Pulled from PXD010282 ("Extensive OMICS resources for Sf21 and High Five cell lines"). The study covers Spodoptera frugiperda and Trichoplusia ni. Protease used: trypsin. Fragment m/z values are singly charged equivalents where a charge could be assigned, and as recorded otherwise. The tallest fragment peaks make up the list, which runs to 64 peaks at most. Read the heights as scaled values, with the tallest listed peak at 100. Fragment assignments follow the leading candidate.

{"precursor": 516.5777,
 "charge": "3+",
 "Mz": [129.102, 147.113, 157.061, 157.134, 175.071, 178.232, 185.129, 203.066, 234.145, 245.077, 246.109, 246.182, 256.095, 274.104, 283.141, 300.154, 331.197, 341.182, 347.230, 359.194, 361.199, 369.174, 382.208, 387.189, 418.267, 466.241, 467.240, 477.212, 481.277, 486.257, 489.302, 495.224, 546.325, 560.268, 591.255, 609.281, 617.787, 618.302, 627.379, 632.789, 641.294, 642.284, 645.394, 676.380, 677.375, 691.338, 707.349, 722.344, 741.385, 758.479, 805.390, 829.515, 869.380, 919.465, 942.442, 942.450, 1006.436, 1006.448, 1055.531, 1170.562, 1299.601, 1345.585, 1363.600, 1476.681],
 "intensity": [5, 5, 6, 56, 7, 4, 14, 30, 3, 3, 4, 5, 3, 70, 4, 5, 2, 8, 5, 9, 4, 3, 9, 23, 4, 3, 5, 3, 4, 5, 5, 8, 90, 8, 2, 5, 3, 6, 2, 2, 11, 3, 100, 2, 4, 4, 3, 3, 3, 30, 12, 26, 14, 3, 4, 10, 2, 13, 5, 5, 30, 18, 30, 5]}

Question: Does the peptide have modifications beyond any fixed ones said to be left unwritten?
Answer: Yes, the peptide has oxidation on M9 and oxidation on M11.

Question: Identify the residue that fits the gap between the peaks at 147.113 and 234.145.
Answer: That is a gap of 87.032, so it matches serine (S) (residue mass 87.032).

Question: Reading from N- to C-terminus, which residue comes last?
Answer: Lysine (K).

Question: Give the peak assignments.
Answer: 147.113 is y1, 234.145 is y2, 495.224 is y4, 869.380 is y7, 1006.448 is y8, 560.268 is y9++, 617.787 is y10++, 1363.600 is y11, 1476.681 is y12, 185.129 is b2, 129.102 is y1-H2O, 477.212 is y4-H2O, 369.174 is y6-H2O++, 805.390 is y7-CH4SO, 942.450 is y8-CH4SO, 1055.531 is y9-CH4SO, 1170.562 is y10-CH4SO, 1299.601 is y11-CH4SO, 1345.585 is y11-H2O, 157.134 is a2

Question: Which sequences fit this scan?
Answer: AIEDIHNLM(ox)NM(ox)SK (firm, 99%)

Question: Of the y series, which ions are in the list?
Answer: y1, y2, y4, y7, y8, y9, y10, y11 and y12.

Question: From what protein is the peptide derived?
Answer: Eukaryotic translation initiation factor 3 subunit A (LOC118274470, A0A9R0DT39, Spodoptera frugiperda), residues 254 to 266; the same sequence is also encoded elsewhere (other genes: 2).

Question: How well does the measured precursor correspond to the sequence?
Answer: That is an error of -0.4 ppm, since the calculated m/z is 516.5779.